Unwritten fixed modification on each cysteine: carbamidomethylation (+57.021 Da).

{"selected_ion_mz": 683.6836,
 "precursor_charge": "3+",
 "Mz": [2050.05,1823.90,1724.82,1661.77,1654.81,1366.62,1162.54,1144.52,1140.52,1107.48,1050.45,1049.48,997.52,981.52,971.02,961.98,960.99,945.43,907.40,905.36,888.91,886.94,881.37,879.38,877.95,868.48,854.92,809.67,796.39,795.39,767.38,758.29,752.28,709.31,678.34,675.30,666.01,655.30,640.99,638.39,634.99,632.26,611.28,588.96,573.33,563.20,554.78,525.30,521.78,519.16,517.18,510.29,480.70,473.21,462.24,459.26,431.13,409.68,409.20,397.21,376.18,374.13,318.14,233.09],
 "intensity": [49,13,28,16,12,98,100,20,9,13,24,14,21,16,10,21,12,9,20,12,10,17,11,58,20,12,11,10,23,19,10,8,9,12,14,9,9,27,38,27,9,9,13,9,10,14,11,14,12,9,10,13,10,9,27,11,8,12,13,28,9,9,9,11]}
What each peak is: {"795.39": "y6", "462.24": "y7++", "1724.82": "y14", "1823.90": "y15", "960.99": "y16++", "640.99": "y16+++", "525.30": "b5", "638.39": "b6", "868.48": "b8", "997.52": "b9", "554.78": "b10-H2O++"}
Sequences that fit:
- KPVAELTEEEKYDQELK 99%
Share of listed intensity explained: 19%
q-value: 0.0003
Organism: Mus musculus
Order taken from the database: A4-E5, T7-E8, Y12-K17

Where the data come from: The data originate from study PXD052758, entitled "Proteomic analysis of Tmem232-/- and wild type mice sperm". The sample was obtained from Mus musculus. Recorded for this sample: material: sperm from caudal epididymis; time: 8 weeks old; multiplexed genotypes: Tmem232 knockout and wild type. Protein digestion was performed with trypsin. MS instrument: timsTOF Pro. Multiply charged fragments may be listed at their singly charged m/z, since the data were charge-deconvoluted.